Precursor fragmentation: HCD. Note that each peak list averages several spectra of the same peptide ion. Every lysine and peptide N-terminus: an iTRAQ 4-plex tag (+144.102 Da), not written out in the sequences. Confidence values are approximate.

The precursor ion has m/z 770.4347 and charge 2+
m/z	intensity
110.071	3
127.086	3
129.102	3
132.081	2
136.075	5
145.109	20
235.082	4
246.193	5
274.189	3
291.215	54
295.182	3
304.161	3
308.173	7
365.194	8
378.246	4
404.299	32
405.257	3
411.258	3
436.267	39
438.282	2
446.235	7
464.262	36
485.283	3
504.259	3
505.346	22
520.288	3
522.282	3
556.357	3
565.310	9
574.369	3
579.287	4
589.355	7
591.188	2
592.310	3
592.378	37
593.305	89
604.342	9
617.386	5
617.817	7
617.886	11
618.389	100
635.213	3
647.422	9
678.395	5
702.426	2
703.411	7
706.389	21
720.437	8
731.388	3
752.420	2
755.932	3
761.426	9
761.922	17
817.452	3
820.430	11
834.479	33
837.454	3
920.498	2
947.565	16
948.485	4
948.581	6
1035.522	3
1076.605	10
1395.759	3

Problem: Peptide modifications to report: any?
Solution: No modifications to list.

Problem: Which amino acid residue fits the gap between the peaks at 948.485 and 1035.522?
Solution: Here the gap is 87.037, a match for serine (S) with its residue mass of 87.032.

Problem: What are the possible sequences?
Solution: YGVEINQSTLK (0.99)

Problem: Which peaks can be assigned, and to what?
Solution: 136.075 = Y immonium; 145.109 = tag ion; 274.189 = y1-NH3; 291.215 = y1; 308.173 = b1; 365.194 = b2; 404.299 = y2; 436.267 = a3; 464.262 = b3; 505.346 = y3; 565.310 = a4; 574.369 = y4-H2O; 592.378 = y4; 593.305 = b4; 678.395 = a5; 702.426 = y5-H2O; 703.411 = y5-NH3; 706.389 = b5; 720.437 = y5; 761.426 = precursor-H2O^2+; 761.922 = precursor-NH3^2+; 817.452 = y6-NH3; 820.430 = b6; 834.479 = y6; 920.498 = a7; 947.565 = y7; 948.485 = b7; 948.581 = y7 isotope; 1035.522 = b8; 1076.605 = y8